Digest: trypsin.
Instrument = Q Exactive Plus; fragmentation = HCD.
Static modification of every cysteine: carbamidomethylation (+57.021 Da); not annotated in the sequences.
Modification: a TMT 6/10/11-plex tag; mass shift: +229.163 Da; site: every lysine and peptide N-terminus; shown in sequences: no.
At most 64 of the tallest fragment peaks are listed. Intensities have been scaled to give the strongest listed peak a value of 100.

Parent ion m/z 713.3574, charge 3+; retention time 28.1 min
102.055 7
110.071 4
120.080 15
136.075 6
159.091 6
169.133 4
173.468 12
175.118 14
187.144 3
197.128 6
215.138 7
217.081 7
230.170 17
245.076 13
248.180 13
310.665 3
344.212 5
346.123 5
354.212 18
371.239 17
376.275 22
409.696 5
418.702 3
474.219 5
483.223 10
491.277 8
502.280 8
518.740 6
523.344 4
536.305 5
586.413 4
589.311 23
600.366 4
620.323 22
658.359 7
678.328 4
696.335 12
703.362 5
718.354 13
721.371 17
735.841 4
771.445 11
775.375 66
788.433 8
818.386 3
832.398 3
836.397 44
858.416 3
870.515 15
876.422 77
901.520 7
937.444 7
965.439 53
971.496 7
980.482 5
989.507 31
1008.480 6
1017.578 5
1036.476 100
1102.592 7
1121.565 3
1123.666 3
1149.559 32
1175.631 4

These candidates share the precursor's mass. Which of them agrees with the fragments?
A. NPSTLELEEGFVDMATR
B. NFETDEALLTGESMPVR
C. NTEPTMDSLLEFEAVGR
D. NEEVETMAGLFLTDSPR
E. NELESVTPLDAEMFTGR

Answer: B
b and y ion matches: 2 for A, 17 for B, 2 for C, 2 for D and 2 for E.

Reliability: near certain
Peak labels: y1 +R at 175.118; y3 +PV at 371.239; y4 +M at 502.280; y5 +S at 589.311; y6 +E at 718.354; y7 +G at 775.375; y8 +T at 876.422; y9 +L at 989.507; y10 +L at 1102.592; b1 +N at 344.212; b2 +F at 491.277; b3 +E at 620.323; b4 +T at 721.371; b5 +D at 836.397; b6 +E at 965.439; b7 +A at 1036.476; b8 +L at 1149.559; y3-NH3 at 354.212; y8-H2O at 858.416; y9-H2O at 971.496; b4-H2O at 703.362; b5-H2O at 818.386; a6 at 937.444; a7 at 1008.480; a8 at 1121.565; int. PV-CO at 169.133; int. LT-CO at 187.144; int. PV at 197.128; int. LT at 215.138; int. TD at 217.081; int. DE at 245.076; int. ETD at 346.123; E immonium at 102.055; F immonium at 120.080; cleaved tag at 230.170